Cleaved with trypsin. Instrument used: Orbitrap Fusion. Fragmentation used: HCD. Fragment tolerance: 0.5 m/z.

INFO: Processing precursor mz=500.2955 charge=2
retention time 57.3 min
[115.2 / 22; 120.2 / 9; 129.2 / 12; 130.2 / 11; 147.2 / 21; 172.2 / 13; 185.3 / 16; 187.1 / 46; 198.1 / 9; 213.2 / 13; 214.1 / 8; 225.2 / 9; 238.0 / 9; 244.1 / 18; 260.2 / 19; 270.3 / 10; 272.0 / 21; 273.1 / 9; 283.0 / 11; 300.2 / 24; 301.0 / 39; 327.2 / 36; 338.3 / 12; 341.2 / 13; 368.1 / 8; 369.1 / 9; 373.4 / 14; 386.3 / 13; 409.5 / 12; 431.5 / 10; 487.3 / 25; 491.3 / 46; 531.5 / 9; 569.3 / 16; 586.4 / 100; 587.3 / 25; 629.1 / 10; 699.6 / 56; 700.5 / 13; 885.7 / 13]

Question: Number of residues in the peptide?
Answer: Residues: 10.

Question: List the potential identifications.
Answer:
* GGGEIVNLLK [99%]

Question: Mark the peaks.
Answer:
586.4 y5
699.6 y6
491.3 parent-H2O^2
301.0 b4
487.3 y4
587.3 y5 13C
115.2 b2
147.2 y1
260.2 y2
373.4 y3
885.7 y8
172.2 b3
700.5 y6 13C
129.2 y1-H2O

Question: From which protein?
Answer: Malate dehydrogenase (mdh, A9W386), residues 218 to 227.